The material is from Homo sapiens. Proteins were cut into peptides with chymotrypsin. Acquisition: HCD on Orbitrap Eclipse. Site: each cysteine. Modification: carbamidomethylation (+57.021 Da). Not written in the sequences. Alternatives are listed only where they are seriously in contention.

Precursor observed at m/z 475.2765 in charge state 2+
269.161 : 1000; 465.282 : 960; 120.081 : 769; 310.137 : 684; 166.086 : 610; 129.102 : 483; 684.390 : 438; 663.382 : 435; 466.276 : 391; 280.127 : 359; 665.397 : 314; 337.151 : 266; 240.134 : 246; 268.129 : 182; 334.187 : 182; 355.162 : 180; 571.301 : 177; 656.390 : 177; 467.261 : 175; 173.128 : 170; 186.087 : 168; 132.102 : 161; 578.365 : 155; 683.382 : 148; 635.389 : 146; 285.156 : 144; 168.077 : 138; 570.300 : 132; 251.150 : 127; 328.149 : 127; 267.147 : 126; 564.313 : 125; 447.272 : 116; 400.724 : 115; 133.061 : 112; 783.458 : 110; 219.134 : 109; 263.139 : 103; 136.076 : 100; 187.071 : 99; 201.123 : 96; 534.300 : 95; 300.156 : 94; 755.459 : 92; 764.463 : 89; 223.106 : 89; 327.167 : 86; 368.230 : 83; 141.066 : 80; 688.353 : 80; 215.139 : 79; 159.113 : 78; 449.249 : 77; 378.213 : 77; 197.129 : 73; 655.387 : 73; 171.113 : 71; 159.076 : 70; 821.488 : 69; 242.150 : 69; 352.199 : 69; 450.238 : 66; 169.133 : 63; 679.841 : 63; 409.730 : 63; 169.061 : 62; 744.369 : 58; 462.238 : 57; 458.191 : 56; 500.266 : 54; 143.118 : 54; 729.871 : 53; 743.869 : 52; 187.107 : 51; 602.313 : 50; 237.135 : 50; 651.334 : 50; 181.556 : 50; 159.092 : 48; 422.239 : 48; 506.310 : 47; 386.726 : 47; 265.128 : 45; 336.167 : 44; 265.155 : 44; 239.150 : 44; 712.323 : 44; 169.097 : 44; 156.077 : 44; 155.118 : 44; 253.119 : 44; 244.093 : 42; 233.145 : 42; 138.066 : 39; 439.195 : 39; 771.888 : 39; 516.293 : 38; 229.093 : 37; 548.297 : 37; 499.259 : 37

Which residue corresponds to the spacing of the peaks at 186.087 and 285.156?
Peak-to-peak difference 99.069; matches valine (V), residue mass 99.068.

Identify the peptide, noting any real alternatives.
QGVSLPVHL (prob. 99%)

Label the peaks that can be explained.
132.102  y1
168.077  b2-H2O
169.061  b2-NH3
186.087  b2
233.145  y4++
251.150  y2-H2O
267.147  b3-H2O
268.129  b3-NH3
269.161  y2
285.156  b3
334.187  internal PVH
355.162  b4-NH3
368.230  y3
400.724  b8-H2O++
409.730  b8++
447.272  y4-H2O
465.282  y4
466.276  p-H2O++
467.261  b5-H2O
564.313  b6-H2O
578.365  y5
663.382  b7-H2O
665.397  y6
764.463  y7
821.488  y8

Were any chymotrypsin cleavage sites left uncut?
None.

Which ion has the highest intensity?
The signal at m/z 269.161 is annotated y2: the last 2 residues (HL), charge 1+.

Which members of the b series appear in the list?
b2, b3 and b8.